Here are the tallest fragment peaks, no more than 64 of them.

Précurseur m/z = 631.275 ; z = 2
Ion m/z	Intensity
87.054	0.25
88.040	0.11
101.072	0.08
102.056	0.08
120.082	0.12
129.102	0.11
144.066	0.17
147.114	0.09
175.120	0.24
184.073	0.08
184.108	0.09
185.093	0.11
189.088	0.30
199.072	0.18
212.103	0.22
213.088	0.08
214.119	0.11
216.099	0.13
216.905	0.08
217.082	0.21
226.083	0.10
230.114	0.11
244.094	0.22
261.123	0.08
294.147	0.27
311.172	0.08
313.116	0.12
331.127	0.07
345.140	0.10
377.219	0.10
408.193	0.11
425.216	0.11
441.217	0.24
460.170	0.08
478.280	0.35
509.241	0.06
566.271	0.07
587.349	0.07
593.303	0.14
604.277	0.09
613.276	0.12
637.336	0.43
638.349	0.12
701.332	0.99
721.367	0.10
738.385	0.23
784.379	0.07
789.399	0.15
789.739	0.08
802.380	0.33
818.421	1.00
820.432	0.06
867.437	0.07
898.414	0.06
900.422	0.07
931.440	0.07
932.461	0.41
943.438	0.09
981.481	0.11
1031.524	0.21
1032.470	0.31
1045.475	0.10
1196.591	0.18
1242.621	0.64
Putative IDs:
1. DTNETPYFM[+15.9949]K (very high)
Mods: oxidation on M9 | Molecular formula: C55H80N12O20S | Calculated mass: 1260.5333 Da | Explained intensity: 43% | Backbone bonds with an ion: 8 of 9 | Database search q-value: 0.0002 | Protein: X-ray repair cross-complementing protein 5 (XRCC5, P13010) | Protein positions: 625-634 | Taxon: Homo sapiens | Precursor neutral mass: 1260.535 Da | Residues the ladder does not order: D1-T2
Labelled peaks: y1 +K 147.114, y2 +M[+15.9949] 294.147, y3 +F 441.217, y4 +Y 604.277, y5 +P 701.332, y6 +T 802.380, y7 +E 931.440, y8 +N 1045.475, b2 +DT 217.082, b3 +N 331.127, b4 +E 460.170, y1-H2O 129.102, y3-CH4SO 377.219, y5-CH4SO 637.336, y6-CH4SO 738.385, y6-H2O 784.379, b2-H2O 199.072, b3-H2O 313.116, a1 88.040, a2 189.088, TNE internal 345.140, PYF internal 408.193, TPYF internal 509.241, immonium N 87.054, immonium E 102.056, immonium F 120.082

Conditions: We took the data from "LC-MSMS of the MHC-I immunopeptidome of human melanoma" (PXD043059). The origin of the sample is Homo sapiens. Sample details: extract: MHC class I immunoprecipitated peptides. Enzyme field: none; sample not digested. The data come from orbitrap.